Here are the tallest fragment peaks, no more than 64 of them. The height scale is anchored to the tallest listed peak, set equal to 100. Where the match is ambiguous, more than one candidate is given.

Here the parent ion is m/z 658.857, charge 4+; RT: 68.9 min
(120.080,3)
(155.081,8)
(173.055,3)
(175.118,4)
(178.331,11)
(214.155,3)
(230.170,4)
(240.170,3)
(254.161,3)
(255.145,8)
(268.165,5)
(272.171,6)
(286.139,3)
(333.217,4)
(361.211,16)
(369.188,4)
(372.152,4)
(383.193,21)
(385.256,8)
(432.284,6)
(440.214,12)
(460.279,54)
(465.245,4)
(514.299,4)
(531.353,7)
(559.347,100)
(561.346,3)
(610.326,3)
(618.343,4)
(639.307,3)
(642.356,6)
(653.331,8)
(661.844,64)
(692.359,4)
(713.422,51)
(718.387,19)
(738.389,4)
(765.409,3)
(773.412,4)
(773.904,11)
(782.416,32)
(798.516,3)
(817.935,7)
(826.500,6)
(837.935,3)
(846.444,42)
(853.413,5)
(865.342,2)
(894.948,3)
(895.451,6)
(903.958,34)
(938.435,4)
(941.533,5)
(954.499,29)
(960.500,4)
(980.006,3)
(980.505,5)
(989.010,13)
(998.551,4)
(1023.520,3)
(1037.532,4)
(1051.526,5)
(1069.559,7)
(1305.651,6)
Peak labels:
* 175.12 = y1 +R
* 272.17 = y2 +P
* 385.26 = y3 +L
* 514.30 = y4 +E
* 642.36 = y5 +Q
* 954.50 = y8 +PSQ
* 661.84 = y11^2 +PRD
* 718.39 = y12^2 +I
* 782.42 = y13^2 +Q
* 817.94 = y14^2 +A
* 846.44 = y15^2 +G
* 903.96 = y16^2 +D
* 960.50 = y17^2 +L
* 989.01 = y18^2 +G
* 1037.53 = y19^2 +P
* 361.21 = b1 +[TMT6plex]-M
* 460.28 = b2 +V
* 559.35 = b3 +V
* 713.42 = b5 +PG
* 826.50 = b6 +L
* 941.53 = b7 +D
* 998.55 = b8 +G
* 254.16 = y2-H2O
* 255.15 = y2-NH3
* 1051.53 = y9-H2O
* 1305.65 = y11-NH3
* 653.33 = y11-NH3^2
* 773.41 = y13-H2O^2
* 773.90 = y13-NH3^2
* 837.94 = y15-NH3^2
* 894.95 = y16-H2O^2
* 895.45 = y16-NH3^2
* 980.01 = y18-H2O^2
* 980.51 = y18-NH3^2
* 333.22 = a1
* 432.28 = a2
* 531.35 = a3
* 798.52 = a6
* 155.08 = int PG
* 173.06 = int DG
* 268.17 = int PGL
* 286.14 = int GLD
* 369.19 = int PRD
* 372.15 = int DGAQ
* 383.19 = int PGLD
* 440.21 = int PGLDG
* 230.17 = cleaved tag
Likeliest peptide: [TMT6plex]-MVVPGLDGAQIPRDPSQQELPR 99%
PTMs: a TMT 6/10/11-plex tag on the N-terminus; Calculated monoisotopic mass: 2631.4006 Da; Explained intensity: 90%; Backbone bonds with an ion: 17 of 21; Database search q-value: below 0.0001; Organism: Homo sapiens; Observed mass: 2631.399 Da; Order not fixed by the main ion series: P12-D14, P15-Q17

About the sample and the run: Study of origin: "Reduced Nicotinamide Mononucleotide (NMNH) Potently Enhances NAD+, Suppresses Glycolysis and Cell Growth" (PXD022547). Sample source (organism): Homo sapiens. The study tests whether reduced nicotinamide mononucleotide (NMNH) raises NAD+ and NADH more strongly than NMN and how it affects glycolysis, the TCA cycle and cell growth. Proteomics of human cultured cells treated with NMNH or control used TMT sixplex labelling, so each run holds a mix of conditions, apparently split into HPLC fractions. Sample details: material: cultured cells. The protein sample was treated with trypsin for digestion. Mass spectrometer Orbitrap Fusion Lumos, fragmentation HCD.